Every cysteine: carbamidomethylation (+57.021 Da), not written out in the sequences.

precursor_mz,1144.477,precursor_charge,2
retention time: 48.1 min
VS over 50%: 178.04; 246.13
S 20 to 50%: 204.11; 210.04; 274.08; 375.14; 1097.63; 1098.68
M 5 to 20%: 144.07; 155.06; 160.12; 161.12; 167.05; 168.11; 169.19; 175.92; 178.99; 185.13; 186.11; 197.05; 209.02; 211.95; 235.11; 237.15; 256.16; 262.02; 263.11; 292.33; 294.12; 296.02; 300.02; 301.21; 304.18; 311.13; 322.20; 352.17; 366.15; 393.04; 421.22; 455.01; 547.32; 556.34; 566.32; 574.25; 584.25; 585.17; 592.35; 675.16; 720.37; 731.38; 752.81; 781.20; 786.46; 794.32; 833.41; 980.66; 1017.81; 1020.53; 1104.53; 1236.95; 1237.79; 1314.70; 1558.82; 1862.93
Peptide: CLTTDEYDGHTTYPSHVYE - probable, 90%
Monoisotopic mass: 2286.9375 Da | Matched intensity: 22% | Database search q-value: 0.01
Ions assigned: 246.13 = a2, 256.16 = b2-H2O, 274.08 = b2, 294.12 = y2-NH3, 311.13 = y2, 375.14 = b3, 547.32 = y4, 574.25 = b5-NH3, 720.37 = b6, 731.38 = y6

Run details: For digestion, trypsin was used. MS/MS fragmentation: HCD. MS2 resolution: low (0.5 m/z tolerance).